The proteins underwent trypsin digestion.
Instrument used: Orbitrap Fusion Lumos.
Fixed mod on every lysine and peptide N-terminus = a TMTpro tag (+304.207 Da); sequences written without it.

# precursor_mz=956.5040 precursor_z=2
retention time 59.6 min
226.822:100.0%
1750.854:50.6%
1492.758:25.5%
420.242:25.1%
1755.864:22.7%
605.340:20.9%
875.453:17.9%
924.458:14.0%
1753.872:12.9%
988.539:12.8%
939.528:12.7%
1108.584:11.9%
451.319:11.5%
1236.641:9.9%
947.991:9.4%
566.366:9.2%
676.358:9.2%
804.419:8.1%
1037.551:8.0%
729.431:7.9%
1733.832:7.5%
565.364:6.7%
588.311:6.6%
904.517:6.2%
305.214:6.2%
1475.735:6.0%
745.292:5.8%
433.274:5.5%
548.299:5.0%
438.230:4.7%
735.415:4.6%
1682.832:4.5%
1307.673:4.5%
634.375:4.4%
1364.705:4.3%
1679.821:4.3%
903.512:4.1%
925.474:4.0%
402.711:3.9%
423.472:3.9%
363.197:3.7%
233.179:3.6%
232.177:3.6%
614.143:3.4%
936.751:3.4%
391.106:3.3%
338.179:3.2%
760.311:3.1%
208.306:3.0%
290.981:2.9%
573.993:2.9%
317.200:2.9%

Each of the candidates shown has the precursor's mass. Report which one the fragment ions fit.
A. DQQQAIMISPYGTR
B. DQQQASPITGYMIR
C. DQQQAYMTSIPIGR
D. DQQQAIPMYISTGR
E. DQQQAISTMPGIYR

Candidate E: DQQQAISTMPGIYR.

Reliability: 90%
Marked peaks: 1492.76 -> y(13), 420.24 -> b(1), 605.34 -> y(5), 875.45 -> b(5), 924.46 -> y(8), 988.54 -> b(6), 1108.58 -> y(10), 1236.64 -> y(11), 947.99 -> prec-NH3²⁺, 676.36 -> b(3), 804.42 -> b(4), 1037.55 -> y(9), 588.31 -> y(5)-NH3, 305.21 -> intact tag, 1475.74 -> y(13)-NH3, 548.30 -> b(2), 1307.67 -> b(9), 1364.71 -> y(12), 338.18 -> y(2)